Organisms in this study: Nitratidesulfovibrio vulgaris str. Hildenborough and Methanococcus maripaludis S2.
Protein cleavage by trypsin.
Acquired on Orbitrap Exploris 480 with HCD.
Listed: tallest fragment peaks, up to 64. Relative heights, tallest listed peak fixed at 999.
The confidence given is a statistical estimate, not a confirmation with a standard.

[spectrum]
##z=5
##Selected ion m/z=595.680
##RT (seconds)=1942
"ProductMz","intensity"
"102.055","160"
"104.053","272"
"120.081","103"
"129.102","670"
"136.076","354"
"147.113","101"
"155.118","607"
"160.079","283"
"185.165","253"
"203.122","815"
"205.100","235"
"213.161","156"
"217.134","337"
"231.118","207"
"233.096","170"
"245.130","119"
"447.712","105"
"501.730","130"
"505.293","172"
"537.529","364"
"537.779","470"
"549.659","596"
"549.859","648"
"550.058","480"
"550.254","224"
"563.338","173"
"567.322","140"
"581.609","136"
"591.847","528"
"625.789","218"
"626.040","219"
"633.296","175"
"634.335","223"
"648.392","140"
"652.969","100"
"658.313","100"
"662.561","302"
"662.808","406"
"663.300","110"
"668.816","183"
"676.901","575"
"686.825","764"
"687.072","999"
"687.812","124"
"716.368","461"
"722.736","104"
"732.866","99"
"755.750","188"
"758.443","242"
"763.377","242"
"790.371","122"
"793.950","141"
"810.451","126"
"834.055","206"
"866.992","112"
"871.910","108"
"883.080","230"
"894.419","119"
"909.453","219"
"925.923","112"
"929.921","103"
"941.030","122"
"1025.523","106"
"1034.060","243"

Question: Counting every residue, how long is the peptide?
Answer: 26 residues in total.

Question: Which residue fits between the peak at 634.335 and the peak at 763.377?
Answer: It works out to 129.042, which fits glutamate (E) (residue mass 129.043).

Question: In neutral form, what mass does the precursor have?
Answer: From (m/z − 1.00728) × 5 we get 2973.364 Da.

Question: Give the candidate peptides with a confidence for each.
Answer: VMPFGGKGEDVDYDKALEEMEEMKAR
Posterior probability: 99%
Competing matches: none in contention

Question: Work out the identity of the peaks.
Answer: immonium E (102.055) | immonium M (104.053) | immonium F (120.081) | immonium Y (136.076) | a2 (203.122) | b2 (231.118) | y7²⁺ (447.712) | y4 (505.293) | y24⁵⁺ (549.659) | y24⁵⁺ isotope (549.859) | y24⁵⁺ 2nd isotope (550.058) | y24⁵⁺ 3rd isotope (550.254) | y14³⁺ (581.609) | y10²⁺ (633.296) | y5 (634.335) | y16³⁺ (652.969) | y11²⁺ (668.816) | y12²⁺ (732.866) | y6 (763.377) | y13²⁺ (790.371) | y22³⁺ (834.055) | y14²⁺ (871.910) | y23³⁺ (883.080) | y7 (894.419)